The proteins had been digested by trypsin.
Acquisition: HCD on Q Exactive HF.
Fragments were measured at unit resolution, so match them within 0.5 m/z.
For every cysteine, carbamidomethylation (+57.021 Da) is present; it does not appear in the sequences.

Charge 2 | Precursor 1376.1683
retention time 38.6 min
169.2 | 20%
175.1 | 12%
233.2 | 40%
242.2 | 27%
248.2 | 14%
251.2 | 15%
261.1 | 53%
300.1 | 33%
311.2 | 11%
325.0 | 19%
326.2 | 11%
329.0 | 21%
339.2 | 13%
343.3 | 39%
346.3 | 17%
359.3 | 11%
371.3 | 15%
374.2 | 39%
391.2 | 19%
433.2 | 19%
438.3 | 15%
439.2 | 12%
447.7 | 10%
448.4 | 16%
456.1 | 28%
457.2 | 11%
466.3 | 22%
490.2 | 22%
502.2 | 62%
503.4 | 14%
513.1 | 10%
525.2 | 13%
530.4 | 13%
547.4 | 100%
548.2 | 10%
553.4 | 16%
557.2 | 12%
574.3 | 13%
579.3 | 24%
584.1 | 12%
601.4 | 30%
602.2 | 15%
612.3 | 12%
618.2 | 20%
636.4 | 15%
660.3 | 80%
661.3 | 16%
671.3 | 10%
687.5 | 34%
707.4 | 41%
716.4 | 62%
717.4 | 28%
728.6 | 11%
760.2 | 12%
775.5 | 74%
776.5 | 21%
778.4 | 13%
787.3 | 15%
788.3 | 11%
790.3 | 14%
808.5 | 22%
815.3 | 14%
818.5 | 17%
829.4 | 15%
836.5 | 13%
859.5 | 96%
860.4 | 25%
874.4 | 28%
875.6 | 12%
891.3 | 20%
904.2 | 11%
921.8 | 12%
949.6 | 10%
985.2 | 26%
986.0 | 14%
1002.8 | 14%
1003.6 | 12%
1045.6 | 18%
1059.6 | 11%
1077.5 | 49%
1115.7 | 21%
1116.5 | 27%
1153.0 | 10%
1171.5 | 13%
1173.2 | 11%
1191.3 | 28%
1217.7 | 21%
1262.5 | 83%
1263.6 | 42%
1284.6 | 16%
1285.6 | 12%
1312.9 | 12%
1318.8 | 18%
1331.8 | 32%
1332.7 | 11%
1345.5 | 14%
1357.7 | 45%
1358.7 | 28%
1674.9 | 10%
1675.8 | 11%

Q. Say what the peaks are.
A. {"b2": 169.2, "y1": 175.1, "b3": 300.1, "y3": 359.3, "b4": 371.3, "b6": 525.2, "b7": 612.3, "a8": 671.3, "y7": 687.5, "b18 2+ or b9-H2O": 818.5, "b9": 836.5, "y9": 859.5, "y9 13C": 860.4, "b10 or y21-H2O 2+": 949.6, "y11": 1045.6, "b12-H2O": 1059.6, "b12": 1077.5, "y12": 1116.5, "y26 2+": 1191.3, "y13 or a14": 1217.7, "y14": 1318.8, "y18": 1674.9, "y18 13C": 1675.8}

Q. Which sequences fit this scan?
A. PAMAPGSSHLGAPASTTTAADATPSGSLAR
Posterior probability: 99%

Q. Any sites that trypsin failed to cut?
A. None present.

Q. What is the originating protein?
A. Coronin-1B (CORO1B, Q9BR76), residues 417 to 446.